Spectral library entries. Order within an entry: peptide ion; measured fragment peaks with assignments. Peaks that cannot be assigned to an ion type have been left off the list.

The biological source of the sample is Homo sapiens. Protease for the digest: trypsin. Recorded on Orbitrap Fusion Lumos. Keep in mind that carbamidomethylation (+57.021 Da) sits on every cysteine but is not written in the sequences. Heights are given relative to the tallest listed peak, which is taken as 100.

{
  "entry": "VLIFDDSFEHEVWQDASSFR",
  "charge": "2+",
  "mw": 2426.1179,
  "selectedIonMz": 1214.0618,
  "Mz": [996.4504, 1361.6185, 213.1591, 1095.5216, 567.2901, 1224.5576, 1332.5984, 1490.6594, 810.3751, 1051.4464, 1107.9817, 1431.6780, 175.1183, 1724.7648, 682.3161, 326.2423, 1205.5535, 185.1636, 1203.5690, 920.4170, 862.8770, 1637.7166, 681.3100, 491.2159, 267.1062, 496.2520, 244.0940, 159.0918],
  "intensity": [100, 74, 62, 58, 57, 44, 39, 36, 34, 31, 31, 27, 26, 23, 23, 22, 21, 21, 20, 19, 18, 16, 16, 14, 14, 13, 10, 10],
  "ann": ["y8", "y11", "b2", "y9", "y5", "y10", "b11", "y12", "y7", "y17++", "y18++", "b12", "y1", "y14", "y6", "b3", "parent-NH3++", "a2", "b10", "y15++", "y14++", "y13", "y11++", "internal-IFDD", "internal-EH", "y4", "internal-QD", "imm W"]
}
P(correct): 0.99

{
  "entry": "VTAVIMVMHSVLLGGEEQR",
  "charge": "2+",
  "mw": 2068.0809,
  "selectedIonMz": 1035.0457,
  "Mz": [1355.6692, 1224.6318, 1087.5734, 254.1496, 675.3049, 1585.7776, 371.2296, 1454.7378, 343.2343, 1698.8619, 901.4771, 484.3121, 788.3898, 615.3478, 714.4158, 385.2439, 272.1591, 1000.5333],
  "intensity": [100, 75, 67, 51, 42, 40, 36, 34, 31, 28, 26, 25, 22, 21, 18, 17, 14, 13],
  "ann": ["y12", "y11", "y10", "b3-H2O", "y6", "y14", "b4", "y13", "a4", "y15", "y8", "b5", "y7", "b6", "b7", "internal-TAVI", "b3", "y9"]
}
P(correct): 0.99

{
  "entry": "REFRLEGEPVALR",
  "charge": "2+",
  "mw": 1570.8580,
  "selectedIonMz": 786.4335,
  "Mz": [888.4764, 702.4123, 175.1178, 589.3312, 288.2026, 831.4539, 870.4669, 684.3928],
  "intensity": [100, 15, 15, 10, 8, 6, 5, 5],
  "ann": ["b7", "b5", "y1", "b4", "y2", "b6", "y8", "y6"]
}
P(correct): 0.95

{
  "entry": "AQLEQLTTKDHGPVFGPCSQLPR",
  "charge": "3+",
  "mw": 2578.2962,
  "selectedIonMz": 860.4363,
  "Mz": [200.1022, 1061.5201, 914.4514, 1314.6597, 1257.6383, 1190.6055, 948.9716, 857.4296, 1134.0654, 183.0756, 1061.0326, 1451.7244, 1005.5087, 313.1869, 175.1177, 272.1710, 371.1930, 1069.5475, 243.1332, 1566.7446, 1125.0459, 1160.5818, 898.4469, 1182.0851, 429.2168, 197.1275, 1128.5785, 442.2247, 629.3261, 1434.6775],
  "intensity": [100, 97, 85, 63, 56, 50, 50, 49, 47, 44, 36, 31, 30, 29, 28, 20, 19, 18, 17, 15, 14, 14, 14, 12, 12, 12, 11, 10, 10, 9],
  "ann": ["b2", "y9", "y8", "y12", "y11", "y21++", "y17++", "y7", "y20++", "b2-NH3", "y19-NH3++", "y13", "y18++", "b3", "y1", "y2", "internal-QLE", "y19++", "internal-LE", "y14", "y20-H2O++", "y10", "y16++", "y21-NH3++", "y7++", "internal-PV", "b10", "b4", "y11++", "y13-NH3"]
}
P(correct): 0.99

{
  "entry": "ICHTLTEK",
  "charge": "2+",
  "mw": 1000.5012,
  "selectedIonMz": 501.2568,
  "Mz": [129.1016, 728.3826, 147.1123, 444.7166, 888.4268, 591.3353, 130.0856, 110.0705, 274.1220, 710.3794, 435.7115, 364.7000, 490.2860, 377.2030, 246.1262, 355.6946, 298.0952, 492.2539, 399.1433, 239.1129, 512.2262, 870.4233, 625.3218, 411.1795, 258.1433, 102.0542, 213.0882, 494.2237, 607.3003, 231.0987, 276.1532, 133.0425, 101.1069],
  "intensity": [100, 86, 50, 42, 31, 27, 25, 21, 17, 17, 16, 15, 14, 13, 11, 9, 8, 8, 7, 7, 7, 7, 6, 6, 5, 5, 5, 5, 4, 4, 4, 3, 2],
  "ann": ["y1-H2O", "y6", "y1", "y7++", "y7", "y5", "y1-NH3", "imm H", "b2", "y6-H2O", "y7-H2O++", "y6++", "y4", "y3", "a2", "y6-H2O++", "internal-CH", "parent-H2O++", "internal-CHT", "internal-HT", "b4", "y7-H2O", "b5", "b3", "y2-H2O", "imm E", "internal-TE-H2O", "b4-H2O", "b5-H2O", "internal-TE", "y2", "imm C(cam)", "imm K"]
}
P(correct): 0.99